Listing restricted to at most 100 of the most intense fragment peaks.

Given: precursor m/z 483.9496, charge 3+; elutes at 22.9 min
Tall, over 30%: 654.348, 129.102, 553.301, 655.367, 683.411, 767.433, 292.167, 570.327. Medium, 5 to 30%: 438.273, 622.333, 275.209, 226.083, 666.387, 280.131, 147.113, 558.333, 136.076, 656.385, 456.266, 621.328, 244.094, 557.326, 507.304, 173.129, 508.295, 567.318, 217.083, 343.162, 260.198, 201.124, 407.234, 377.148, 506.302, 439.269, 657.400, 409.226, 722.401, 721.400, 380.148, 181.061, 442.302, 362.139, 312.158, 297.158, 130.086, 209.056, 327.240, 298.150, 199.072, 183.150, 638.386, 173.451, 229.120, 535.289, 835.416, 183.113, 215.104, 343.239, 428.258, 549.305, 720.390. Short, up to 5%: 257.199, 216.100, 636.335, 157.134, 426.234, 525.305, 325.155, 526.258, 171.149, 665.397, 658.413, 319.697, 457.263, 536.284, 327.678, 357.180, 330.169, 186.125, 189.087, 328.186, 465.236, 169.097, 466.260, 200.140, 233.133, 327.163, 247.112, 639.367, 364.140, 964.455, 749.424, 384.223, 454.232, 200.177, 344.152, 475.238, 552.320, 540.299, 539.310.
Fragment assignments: y(5) at 654.348, y(1)-H2O at 129.102, b(5)-NH3 at 553.301, b(6) at 683.411, y(6) at 767.433, b(5) at 570.327, y(3) at 438.273, y(2) at 275.209, b(6)-NH3 at 666.387, y(1) at 147.113, imm Y at 136.076, y(4) at 567.318, internal-VEN at 343.162, internal-SEY at 380.148, internal-ISE-H2O at 312.158, y(1)-NH3 at 130.086, b(3) at 327.240, y(4)-H2O at 549.305, y(2)-H2O at 257.199, y(5)-H2O at 636.335, internal-VEN-H2O at 325.155, b(6)-H2O at 665.397, y(5)^2 at 327.678, internal-ENI at 357.180, internal-ISE at 330.169, internal-VVE at 328.186, y(6)-H2O at 749.424, y(6)^2 at 384.223, a(2) at 200.177, b(5)-H2O at 552.320
Rank 1: KVVENIISEYKK
Posterior probability: 0.99
Modifications: none; Monoisotopic mass: 1448.8239 Da; Share of listed intensity explained: 48%; Cleavages seen: 8 of 11; Species: Fusobacterium nucleatum; Residues the ladder does not order: K1-V3, E4-N5

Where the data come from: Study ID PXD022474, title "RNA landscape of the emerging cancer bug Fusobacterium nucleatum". Organism: Fusobacterium nucleatum subsp. nucleatum ATCC 23726. Conditions of this sample: strain: ATCC 23726. The sample was digested using trypsin. Note that the data were acquired on Orbitrap Fusion with HCD fragmentation.